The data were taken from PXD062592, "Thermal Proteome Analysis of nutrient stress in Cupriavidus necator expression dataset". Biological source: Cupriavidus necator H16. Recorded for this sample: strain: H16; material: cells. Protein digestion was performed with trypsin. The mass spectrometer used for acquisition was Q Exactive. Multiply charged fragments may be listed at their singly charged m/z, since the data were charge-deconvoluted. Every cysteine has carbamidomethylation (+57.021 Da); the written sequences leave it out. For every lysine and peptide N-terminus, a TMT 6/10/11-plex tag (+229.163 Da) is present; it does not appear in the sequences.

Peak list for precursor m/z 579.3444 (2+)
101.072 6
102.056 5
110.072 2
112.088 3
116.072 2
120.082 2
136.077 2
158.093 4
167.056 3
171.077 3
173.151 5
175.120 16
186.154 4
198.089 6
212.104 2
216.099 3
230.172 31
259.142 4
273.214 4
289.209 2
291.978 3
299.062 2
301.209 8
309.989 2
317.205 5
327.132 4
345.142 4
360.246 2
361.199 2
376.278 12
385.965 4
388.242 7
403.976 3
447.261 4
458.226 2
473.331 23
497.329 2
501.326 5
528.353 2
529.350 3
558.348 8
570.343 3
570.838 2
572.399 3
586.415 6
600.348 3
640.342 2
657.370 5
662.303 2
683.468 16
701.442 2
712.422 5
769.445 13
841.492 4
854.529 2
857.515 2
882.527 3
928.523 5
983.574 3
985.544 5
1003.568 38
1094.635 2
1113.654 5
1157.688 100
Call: SALGPGGLTR - 0.99
Mods: only the fixed ones; Formula: C47[13C]4H89N14[15N]O15; Calculated mass: 1156.6767 Da; Protein: DNA-directed RNA polymerase subunit beta (rpoB, Q0K606); Observed mass: 1156.674 Da
Marked peaks: 112.088 = imm R-NH3; 158.093 = y1-NH3; 175.120 = y1; 212.104 = internal GPG; 230.172 = tag ion; 259.142 = y2-NH3; 289.209 = a1; 317.205 = b1; 360.246 = a2; 388.242 = b2; 473.331 = a3; 501.326 = b3; 558.348 = b4; 570.343 = prec-H2O 2+; 570.838 = prec-NH3 2+; 600.348 = y6; 640.342 = y7-NH3; 657.370 = y7; 712.422 = b6; 769.445 = b7; 841.492 = y9; 854.529 = a8; 882.527 = b8; 983.574 = b9; 1157.688 = prec